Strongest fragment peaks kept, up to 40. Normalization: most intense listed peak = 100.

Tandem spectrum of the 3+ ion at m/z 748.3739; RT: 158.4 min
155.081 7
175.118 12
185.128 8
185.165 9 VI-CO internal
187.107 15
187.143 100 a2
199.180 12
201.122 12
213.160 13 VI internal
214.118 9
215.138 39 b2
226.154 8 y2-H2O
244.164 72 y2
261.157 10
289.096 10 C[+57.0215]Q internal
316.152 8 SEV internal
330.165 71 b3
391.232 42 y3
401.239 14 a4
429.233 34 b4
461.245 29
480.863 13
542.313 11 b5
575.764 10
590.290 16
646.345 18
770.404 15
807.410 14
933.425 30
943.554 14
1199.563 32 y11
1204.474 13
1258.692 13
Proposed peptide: TLDVILTC[+57.0215]QGGDYTSEVFPK (90%)
Molecular formula: C99H155N23O34S; Bonds covered: 7 of 19; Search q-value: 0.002; Protein: Aspartate-semialdehyde dehydrogenase (asd, Q51344); Measured neutral mass: 2242.100 Da; Order taken from the database: T1-L2, L6-Q9, G10-V17, P19-K20

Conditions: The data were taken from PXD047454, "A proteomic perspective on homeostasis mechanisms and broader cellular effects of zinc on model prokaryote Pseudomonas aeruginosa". The sample is from Pseudomonas aeruginosa PAO1. Sample conditions: material: cells; medium: M9 minimal medium; time: 16 h (mid-log phase). For digestion, trypsin was used. The data come from Q Exactive.